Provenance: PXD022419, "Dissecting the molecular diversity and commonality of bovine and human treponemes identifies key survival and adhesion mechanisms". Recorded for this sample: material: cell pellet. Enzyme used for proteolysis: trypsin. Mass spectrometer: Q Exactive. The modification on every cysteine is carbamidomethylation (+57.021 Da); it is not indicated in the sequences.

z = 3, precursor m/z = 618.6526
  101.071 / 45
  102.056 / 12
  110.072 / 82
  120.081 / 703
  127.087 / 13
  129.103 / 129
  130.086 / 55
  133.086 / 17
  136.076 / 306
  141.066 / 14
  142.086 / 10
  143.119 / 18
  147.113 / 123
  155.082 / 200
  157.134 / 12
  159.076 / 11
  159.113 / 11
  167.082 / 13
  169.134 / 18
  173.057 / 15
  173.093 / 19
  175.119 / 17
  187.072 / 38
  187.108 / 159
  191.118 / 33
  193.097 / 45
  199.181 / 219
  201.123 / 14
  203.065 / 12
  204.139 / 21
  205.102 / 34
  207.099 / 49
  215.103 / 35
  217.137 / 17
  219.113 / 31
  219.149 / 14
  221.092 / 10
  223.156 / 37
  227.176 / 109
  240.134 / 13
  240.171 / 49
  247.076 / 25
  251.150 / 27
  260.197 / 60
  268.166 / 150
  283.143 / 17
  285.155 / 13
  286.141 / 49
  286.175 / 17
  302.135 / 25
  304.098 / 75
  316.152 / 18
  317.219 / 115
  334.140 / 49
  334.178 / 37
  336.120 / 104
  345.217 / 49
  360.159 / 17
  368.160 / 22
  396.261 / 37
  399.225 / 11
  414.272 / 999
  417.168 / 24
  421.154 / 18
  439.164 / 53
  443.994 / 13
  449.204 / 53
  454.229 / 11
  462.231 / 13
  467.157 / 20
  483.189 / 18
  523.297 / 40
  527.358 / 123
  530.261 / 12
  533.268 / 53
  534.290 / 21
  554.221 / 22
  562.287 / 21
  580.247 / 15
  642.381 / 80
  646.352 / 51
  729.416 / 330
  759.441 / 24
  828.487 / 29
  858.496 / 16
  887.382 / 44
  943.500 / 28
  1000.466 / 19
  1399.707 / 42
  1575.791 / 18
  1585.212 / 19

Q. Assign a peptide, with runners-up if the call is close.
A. {"LLMDGYFADVSDIPGLK": "99%"}

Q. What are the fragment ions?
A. 120.081 [immonium F], 127.087 [int. PG-CO], 129.103 [y1-H2O], 130.086 [y1-NH3], 136.076 [immonium Y], 147.113 [y1], 155.082 [int. PG], 159.076 [int. AD-CO], 159.113 [y3^2+], 173.057 [int. DG], 187.072 [int. AD], 187.108 [int. VS], 191.118 [int. FA-CO], 193.097 [int. GY-CO], 199.181 [a2], 203.065 [int. SD], 215.103 [int. DV], 219.113 [int. FA], 221.092 [int. GY], 227.176 [b2], 247.076 [int. MD], 260.197 [y2], 268.166 [int. IPG], 286.141 [int. ADV], 302.135 [int. DVS], 304.098 [int. MDG], 316.152 [int. SDI], 317.219 [y3], 334.140 [int. FAD], 336.120 [int. DGY], 360.159 [int. LMD], 368.160 [int. GYF], 396.261 [y4-H2O], 414.272 [y4], 467.157 [int. MDGY], 483.189 [int. DGYF], 527.358 [y5], 530.261 [b5], 642.381 [y6], 729.416 [y7], 828.487 [y8], 943.500 [y9]

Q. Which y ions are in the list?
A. y1, y2, y3, y4, y5, y6, y7, y8 and y9.

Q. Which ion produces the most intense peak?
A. m/z 414.272 corresponds to y4, i.e. the last 4 residues (PGLK), charge 1+.